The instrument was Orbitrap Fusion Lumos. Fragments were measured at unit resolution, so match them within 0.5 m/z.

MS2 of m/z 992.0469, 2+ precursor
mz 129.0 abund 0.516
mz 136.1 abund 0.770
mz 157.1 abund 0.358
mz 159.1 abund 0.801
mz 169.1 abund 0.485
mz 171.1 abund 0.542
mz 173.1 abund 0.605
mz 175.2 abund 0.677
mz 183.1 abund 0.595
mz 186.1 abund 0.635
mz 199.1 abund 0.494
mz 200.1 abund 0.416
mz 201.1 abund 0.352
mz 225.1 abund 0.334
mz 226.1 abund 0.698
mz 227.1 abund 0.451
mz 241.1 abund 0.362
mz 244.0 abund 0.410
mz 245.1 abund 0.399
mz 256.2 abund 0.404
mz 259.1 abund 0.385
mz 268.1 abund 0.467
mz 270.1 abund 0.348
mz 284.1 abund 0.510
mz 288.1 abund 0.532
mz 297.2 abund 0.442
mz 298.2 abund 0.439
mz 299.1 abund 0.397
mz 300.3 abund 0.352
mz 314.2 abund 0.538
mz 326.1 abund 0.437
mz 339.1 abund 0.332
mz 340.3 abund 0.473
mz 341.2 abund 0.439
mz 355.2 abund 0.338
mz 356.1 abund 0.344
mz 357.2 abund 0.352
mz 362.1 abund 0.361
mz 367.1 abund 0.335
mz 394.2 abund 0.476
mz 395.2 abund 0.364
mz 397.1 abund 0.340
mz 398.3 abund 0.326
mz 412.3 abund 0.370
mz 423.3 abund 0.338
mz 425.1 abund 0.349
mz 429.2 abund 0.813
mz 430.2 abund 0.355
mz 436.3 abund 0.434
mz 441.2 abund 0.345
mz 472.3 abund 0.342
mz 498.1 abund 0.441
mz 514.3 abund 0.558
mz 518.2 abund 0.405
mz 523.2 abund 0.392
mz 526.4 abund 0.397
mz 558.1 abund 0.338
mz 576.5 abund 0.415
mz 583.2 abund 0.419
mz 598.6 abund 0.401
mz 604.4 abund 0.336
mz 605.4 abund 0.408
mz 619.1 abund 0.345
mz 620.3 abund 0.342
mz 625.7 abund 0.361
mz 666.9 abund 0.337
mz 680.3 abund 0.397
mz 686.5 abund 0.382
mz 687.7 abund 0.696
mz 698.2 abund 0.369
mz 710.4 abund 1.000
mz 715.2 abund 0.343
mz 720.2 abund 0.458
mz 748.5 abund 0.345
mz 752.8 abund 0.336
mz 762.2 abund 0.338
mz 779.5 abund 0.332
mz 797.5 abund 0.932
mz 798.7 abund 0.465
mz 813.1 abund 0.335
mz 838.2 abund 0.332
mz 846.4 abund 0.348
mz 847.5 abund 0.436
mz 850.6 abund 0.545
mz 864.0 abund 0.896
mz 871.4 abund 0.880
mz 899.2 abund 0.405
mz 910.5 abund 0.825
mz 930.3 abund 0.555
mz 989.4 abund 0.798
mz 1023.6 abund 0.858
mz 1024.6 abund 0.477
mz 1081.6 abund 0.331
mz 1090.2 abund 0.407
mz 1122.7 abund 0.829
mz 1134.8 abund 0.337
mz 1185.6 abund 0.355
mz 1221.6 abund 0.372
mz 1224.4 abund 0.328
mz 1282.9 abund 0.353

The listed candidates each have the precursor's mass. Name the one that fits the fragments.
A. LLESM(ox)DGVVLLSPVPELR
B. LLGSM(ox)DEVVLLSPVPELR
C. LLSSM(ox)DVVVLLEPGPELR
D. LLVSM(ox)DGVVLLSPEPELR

B = LLGSM(ox)DEVVLLSPVPELR. Matched fragment ions of the b and y series: 12 for A, 14 for B, 11 for C and 7 for D.

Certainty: high, 99%
Peak annotations:
175.2 → y1
288.1 → y2
514.3 → y4
710.4 → y6
797.5 → y7
910.5 → y8
1023.6 → y9
1122.7 → y10
1221.6 → y11
850.6 → y15^2+
284.1 → b3
518.2 → b5
157.1 → y1-H2O
199.1 → a2
256.2 → a3
1024.6 → y9 13C